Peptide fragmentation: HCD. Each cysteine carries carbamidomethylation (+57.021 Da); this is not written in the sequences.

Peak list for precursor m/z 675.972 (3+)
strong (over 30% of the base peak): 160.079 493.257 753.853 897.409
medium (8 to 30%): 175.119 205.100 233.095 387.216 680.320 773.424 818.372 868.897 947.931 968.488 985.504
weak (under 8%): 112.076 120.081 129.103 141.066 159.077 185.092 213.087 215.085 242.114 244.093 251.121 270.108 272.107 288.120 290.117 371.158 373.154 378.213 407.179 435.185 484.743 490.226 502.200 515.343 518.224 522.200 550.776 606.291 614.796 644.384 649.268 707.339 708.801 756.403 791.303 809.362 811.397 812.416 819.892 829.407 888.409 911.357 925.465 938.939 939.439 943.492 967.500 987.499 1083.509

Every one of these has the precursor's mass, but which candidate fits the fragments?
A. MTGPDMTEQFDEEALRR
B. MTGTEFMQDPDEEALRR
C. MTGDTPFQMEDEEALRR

Option B: MTGTEFMQDPDEEALRR.

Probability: 0.99
Fragment matches: [(493.257, "y8++"), (753.853, "y12++"), (897.409, "y15++"), (985.504, "y8"), (947.931, "y16++"), (205.100, "a2"), (680.320, "y11++"), (387.216, "y6++"), (818.372, "y13++"), (233.095, "b2"), (175.119, "y1"), (773.424, "y6"), (968.488, "y8-NH3"), (868.897, "y14++"), (614.796, "y10++"), (606.291, "y10-NH3++"), (272.107, "b3-H2O"), (270.108, "internal GTE-H2O"), (888.409, "y15-H2O++"), (213.087, "internal DP"), (967.500, "y8-H2O"), (809.362, "y13-H2O++"), (1083.509, "y9-NH3"), (756.403, "y6-NH3"), (159.077, "internal TG"), (484.743, "y8-NH3++"), (550.776, "y9++"), (215.085, "b2-H2O"), (373.154, "b4-H2O"), (515.343, "y4"), (644.384, "y5"), (522.200, "internal FMQD"), (649.268, "b6-H2O"), (378.213, "y6-H2O++"), (141.066, "internal TG-H2O"), (244.093, "internal QD"), (120.081, "immonium F"), (288.120, "internal GTE"), (435.185, "internal GTEF"), (290.117, "b3"), (185.092, "internal DP-CO"), (502.200, "b5-H2O")]